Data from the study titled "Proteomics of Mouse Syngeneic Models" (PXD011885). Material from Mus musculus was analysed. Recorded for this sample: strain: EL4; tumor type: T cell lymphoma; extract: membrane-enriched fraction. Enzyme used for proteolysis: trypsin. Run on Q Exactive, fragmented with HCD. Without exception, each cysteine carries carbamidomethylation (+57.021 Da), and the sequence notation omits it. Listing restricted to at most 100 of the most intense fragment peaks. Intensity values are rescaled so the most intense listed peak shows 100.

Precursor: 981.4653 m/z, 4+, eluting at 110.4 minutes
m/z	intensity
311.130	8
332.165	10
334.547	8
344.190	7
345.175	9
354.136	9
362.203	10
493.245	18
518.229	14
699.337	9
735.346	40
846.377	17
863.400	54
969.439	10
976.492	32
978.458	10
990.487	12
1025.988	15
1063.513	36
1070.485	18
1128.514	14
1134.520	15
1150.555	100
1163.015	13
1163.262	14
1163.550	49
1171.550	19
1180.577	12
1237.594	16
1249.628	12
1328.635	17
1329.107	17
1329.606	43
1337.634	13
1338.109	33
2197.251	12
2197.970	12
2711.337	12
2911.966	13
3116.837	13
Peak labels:
- 1150.555: y10
- 863.400: y7
- 735.346: y6
- 1063.513: y9
- 976.492: y8
- 1171.550: b23^2
- 493.245: y4
- 846.377: y7-NH3
- 1134.520: b22-NH3^2
- 1025.988: b20^2
- 518.229: b5
- 1249.628: y11
- 969.439: b19^2
- 332.165: b3
- 362.203: y3
- 345.175: y3-NH3
- 344.190: y3-H2O
Likeliest peptide: SMIGEPTNFVHTAHVGSGDLFSGMNSVSSIQNQMQSK
Est. probability: 90%
Chemical formula: C165H260N48O57S3
Theoretical neutral mass: 3921.8084 Da
Explained intensity: 53%
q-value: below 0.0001
Order taken from the database: S1-I3, G4-E5, P6-D19, F21-G23, M24-S26, N32-Q33, Q35-K37